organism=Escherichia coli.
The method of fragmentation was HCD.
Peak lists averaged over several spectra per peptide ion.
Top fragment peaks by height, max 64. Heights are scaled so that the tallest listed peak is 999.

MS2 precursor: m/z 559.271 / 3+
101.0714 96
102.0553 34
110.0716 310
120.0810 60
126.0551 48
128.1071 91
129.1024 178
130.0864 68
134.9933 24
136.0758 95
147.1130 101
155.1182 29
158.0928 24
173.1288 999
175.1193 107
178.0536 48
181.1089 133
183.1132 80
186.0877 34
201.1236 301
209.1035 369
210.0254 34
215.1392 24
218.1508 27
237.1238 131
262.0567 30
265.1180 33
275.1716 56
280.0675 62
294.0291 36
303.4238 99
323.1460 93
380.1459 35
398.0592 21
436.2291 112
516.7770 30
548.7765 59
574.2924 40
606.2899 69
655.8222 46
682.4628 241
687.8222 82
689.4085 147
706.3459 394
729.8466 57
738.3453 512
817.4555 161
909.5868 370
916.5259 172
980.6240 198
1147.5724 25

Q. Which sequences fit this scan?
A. TVTYDFERLM[Oxidation]EGAK (99%)

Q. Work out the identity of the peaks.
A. 147.11 y1+; 218.15 y2+; 275.17 y3+; 548.78 y9++; 606.29 y10++; 687.82 y11++; 738.35 y12++; 201.12 b2+; 129.10 y1-H2O+; 130.09 y1-NH3+; 516.78 y9-CH4SO++; 1147.57 y10-CH4SO+; 574.29 y10-CH4SO++; 655.82 y11-CH4SO++; 706.35 y12-CH4SO++; 183.11 b2-H2O+; 173.13 a2+; 380.15 internal TYD; 102.06 E immonium; 120.08 F immonium; 136.08 Y immonium

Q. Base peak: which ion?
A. m/z 173.1288, ion a2+, the first 2 residues (TV), charge 1+, minus CO.

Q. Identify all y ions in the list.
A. y1, y2, y3, y9, y10, y11 and y12.

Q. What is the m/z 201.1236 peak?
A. m/z 201.1236 is labelled b2+, which refers to the first 2 residues (TV), charge 1+.

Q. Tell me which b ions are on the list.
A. b2.